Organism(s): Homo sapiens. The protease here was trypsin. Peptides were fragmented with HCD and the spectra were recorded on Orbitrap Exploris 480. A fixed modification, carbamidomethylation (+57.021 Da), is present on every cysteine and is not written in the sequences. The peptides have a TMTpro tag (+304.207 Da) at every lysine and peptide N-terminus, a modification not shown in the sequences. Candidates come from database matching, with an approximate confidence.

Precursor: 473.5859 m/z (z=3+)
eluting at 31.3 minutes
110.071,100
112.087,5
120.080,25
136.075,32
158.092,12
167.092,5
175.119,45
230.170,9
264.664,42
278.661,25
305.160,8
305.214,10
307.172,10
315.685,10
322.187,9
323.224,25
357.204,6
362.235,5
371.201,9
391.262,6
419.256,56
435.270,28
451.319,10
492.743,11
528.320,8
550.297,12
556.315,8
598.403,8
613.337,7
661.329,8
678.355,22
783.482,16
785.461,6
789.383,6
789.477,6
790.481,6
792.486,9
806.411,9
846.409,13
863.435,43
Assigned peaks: y1 +R at 175.119 | y2 +F at 322.187 | y3 +L at 435.270 | y4 +D at 550.297 | y5 +Q at 678.355 | y6 +Q at 806.411 | y7 +G at 863.435 | b1 +G at 362.235 | b2 +G at 419.256 | b3 +H at 556.315 | b3++ at 278.661 | b4 +G at 613.337 | b4++ at 307.172 | b5++ +Q at 371.201 | b7++ +QD at 492.743 | y1-NH3 at 158.092 | y2-NH3 at 305.160 | y5-NH3 at 661.329 | y6-NH3 at 789.383 | y7-NH3 at 846.409 | a2 at 391.262 | a3 at 528.320 | H immonium at 110.071 | R-NH3 immonium at 112.087 | F immonium at 120.080 | whole tag at 305.214
Call: GGHGQQDLFR, 0.99
Modifications: only the fixed ones
Elemental formula: C55[13C]7H96N18[15N]2O18
Calculated monoisotopic mass: 1417.7387 Da
Precursor mass error: -2.0 ppm
Bonds covered: 9 of 9
Protein: TBC1 domain family member 10A (TBC1D10A, Q9BXI6)
Taxon: Homo sapiens
Observed mass: 1417.736 Da
Order not shown by the fragments: none